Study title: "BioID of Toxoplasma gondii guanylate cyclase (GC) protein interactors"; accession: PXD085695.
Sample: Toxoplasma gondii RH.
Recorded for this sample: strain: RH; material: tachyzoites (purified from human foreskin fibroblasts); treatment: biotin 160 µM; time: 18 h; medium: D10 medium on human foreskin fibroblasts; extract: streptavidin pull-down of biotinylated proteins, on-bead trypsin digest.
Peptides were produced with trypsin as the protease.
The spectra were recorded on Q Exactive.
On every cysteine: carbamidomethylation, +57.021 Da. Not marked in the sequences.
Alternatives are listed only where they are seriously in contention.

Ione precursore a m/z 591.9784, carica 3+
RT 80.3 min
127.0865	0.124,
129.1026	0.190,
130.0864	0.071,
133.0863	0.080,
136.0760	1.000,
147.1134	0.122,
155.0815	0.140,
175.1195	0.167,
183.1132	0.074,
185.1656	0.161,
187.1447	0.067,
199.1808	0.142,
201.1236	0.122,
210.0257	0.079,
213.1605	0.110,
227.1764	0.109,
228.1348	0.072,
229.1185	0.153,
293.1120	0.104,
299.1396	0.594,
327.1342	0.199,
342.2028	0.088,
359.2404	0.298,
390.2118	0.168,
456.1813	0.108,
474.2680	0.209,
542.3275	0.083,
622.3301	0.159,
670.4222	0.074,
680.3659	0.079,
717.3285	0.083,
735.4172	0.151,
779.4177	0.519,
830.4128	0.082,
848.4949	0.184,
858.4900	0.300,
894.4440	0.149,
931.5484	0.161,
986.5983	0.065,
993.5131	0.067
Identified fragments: y1 +R = 175.1195, y3 +AI = 359.2404, y4 +N[Deamidated] = 474.2680, y7 +PAH = 779.4177, y7++ = 390.2118, y8 +D = 894.4440, y9 +V = 993.5131, b2 +YY = 327.1342, b3 +E = 456.1813, a2 = 299.1396, internal VI-CO = 185.1656, internal IL-CO = 199.1808, internal EV-CO = 201.1236, internal VI = 213.1605, internal IL = 227.1764, internal EV = 229.1185, internal YE = 293.1120, internal EVI = 342.2028, Y immonium = 136.0760
Assignment: YYEVILVDPAHN[Deamidated]AIR (0.99)
Mods: deamidation on N12; Monoisotopic mass: 1772.9097 Da; Error: +2.0 ppm; Share of listed intensity explained: 65%; Bonds covered: 8 of 14; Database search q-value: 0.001; From protein: Ribosomal protein L15 (BN1205_069230, B9PN66); Residues: 130-144; Protein's organism: Toxoplasma gondii; Observed mass: 1772.913 Da; Stretches of unproven order: V4-L6, P9-H11, A13-I14